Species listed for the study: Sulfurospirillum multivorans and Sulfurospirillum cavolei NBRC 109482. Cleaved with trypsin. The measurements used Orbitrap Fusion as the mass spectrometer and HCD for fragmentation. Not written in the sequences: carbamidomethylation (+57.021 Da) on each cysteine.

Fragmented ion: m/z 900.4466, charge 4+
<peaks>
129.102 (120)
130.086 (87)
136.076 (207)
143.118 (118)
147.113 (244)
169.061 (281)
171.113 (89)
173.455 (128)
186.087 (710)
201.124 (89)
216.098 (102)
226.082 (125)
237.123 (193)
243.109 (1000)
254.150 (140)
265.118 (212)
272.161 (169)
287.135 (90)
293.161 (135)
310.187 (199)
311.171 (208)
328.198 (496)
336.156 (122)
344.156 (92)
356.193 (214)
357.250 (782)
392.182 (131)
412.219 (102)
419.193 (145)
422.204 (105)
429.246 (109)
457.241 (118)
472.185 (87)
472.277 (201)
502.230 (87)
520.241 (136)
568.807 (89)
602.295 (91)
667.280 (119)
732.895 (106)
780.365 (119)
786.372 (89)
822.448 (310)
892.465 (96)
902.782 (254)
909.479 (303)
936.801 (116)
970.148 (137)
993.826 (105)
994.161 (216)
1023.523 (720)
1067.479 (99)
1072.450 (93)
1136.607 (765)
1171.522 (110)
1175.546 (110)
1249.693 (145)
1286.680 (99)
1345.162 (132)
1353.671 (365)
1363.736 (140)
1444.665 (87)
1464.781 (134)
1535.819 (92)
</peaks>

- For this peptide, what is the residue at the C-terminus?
  K, lysine.

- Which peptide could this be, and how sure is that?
  - GQGITYATTPMGADHTAGYAVATNILNSGGHVDPLK - 0.99

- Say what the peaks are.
  243.109 → b3
357.250 → y3
1136.607 → y11
1023.523 → y10
186.087 → b2
328.198 → a4
1353.671 → y27++
822.448 → y8
909.479 → y9
169.061 → b2-NH3
902.782 → y27+++
147.113 → y1
994.161 → y30+++ 13C
356.193 → b4
265.118 → internal-TY
136.076 → imm. Y
472.277 → y4
237.123 → internal-TY-CO
272.161 → internal-GIT
1249.693 → y12
1363.736 → y13
254.150 → internal-GIT-H2O
970.148 → y29+++
1464.781 → y14
1345.162 → y27-NH3++
226.082 → b3-NH3
336.156 → internal-TYA
129.102 → y1-H2O
457.241 → b5
143.118 → internal-GI-CO
1175.546 → b24++
429.246 → a5
732.895 → y14++
993.826 → y30+++
216.098 → internal-TN
1535.819 → y15
602.295 → b6-H2O
287.135 → internal-ATN
171.113 → internal-GI
568.807 → y11++
472.185 → internal-PMGAD
130.086 → y1-NH3

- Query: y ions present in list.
  y1, y3, y4, y8, y9, y10, y11, y12, y13, y14, y15, y27, y29 and y30.